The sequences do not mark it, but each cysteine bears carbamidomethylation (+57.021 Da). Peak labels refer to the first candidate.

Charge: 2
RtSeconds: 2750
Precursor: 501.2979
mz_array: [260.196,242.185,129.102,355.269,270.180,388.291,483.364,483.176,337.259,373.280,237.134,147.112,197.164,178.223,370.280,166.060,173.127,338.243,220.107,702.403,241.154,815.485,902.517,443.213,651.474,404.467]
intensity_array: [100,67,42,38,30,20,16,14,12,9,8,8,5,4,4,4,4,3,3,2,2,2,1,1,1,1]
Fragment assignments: 260.196 is y2, 242.185 is y2-H2O, 129.102 is y1-H2O, 355.269 is y3-H2O, 373.280 is y3, 147.112 is y1, 702.403 is y6, 815.485 is y7, 902.517 is y8, 443.213 is IDDV internal
Match: VSIDDVLIK (secure, 99%)
PTMs: none
Precursor error: +0.8 ppm
Bonds covered: 6 of 8
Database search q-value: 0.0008
Measured neutral mass: 1000.581 Da
Order taken from the database: D4-V6

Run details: The sample was taken from Mycolicibacterium smegmatis. Sample details: material: cells; genotype: CarD-FLAG; treatment: anhydrotetracycline induction; dose: 1 ng/mL anhydrotetracycline; time: stationary phase (24 h); medium: Middlebrook 7H9 with 0.2% glycerol and 0.05% Tween 80; extract: anti-FLAG immunoprecipitation eluate. The sample was digested using trypsin. Spectra from Orbitrap Fusion Lumos, fragmentation method HCD.